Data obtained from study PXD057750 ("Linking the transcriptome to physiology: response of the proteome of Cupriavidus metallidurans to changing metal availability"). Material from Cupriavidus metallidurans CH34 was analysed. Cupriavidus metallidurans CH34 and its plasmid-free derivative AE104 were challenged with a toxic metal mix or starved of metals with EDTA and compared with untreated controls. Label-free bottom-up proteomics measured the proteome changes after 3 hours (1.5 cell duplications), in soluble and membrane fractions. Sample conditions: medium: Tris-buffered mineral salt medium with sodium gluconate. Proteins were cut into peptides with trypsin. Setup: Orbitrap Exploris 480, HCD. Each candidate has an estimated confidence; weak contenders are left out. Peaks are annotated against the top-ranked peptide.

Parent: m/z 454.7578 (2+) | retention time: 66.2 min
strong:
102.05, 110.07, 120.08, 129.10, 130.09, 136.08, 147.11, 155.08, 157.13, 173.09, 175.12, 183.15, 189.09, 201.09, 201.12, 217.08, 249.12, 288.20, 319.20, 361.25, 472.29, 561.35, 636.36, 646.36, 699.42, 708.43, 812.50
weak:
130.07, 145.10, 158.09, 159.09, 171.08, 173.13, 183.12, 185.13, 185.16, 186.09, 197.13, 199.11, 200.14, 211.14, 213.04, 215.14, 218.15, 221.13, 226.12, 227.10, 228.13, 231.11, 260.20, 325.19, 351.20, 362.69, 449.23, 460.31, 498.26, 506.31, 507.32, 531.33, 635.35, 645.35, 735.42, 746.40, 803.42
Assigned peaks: y1+ = 147.11; y2+ = 260.20; y3+ = 361.25; y4+ = 460.31; y6+ = 708.43; b2+ = 201.09; y1-H2O+ = 129.10; y1-NH3+ = 130.09; a2+ = 173.09; Imm-E = 102.05; Imm-F = 120.08
Top hit: AEFTVTLK - confident
Mods: none | Mass error: -0.5 ppm | Intensity explained: 34% | Backbone bonds with an ion: 5 of 7 | From protein: Trigger factor (tig, Q1LM61) | Position in protein: 243-250 | Taxon: Cupriavidus metallidurans | Peptide ends: one end was not made by the enzyme | Order not shown by the fragments: A1-E2, F3-T4